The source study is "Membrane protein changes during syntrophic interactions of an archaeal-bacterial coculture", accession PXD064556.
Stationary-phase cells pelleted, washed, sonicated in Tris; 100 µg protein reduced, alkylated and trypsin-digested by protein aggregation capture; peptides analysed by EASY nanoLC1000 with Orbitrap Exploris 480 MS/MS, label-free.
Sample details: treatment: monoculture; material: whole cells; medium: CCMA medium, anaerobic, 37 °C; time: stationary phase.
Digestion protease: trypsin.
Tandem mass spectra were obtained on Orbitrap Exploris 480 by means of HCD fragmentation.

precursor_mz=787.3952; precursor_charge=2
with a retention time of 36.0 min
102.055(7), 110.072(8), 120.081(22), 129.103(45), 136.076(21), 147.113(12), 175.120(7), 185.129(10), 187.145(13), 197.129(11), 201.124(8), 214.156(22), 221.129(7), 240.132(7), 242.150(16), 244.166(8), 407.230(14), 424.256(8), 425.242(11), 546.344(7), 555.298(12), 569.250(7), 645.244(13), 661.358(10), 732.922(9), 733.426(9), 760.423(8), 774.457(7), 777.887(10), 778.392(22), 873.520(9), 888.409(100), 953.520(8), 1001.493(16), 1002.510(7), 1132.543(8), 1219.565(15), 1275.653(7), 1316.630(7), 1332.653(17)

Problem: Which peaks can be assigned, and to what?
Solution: y1-H2O 129.103 | y1 147.113 | internal LS 201.124 | a2 214.156 | b2 242.150 | y2 244.166 | b4-H2O 424.256 | b4-NH3 425.242 | b5-H2O 555.298 | parent-H2O++ 778.392 | y9 888.409 | y10 1001.493 | y11 1132.543 | y12 1219.565 | y13 1332.653

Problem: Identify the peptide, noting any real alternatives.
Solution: QILSMIPGMGGNMPK (0.90)

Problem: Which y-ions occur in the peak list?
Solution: y1, y2, y9, y10, y11, y12 and y13.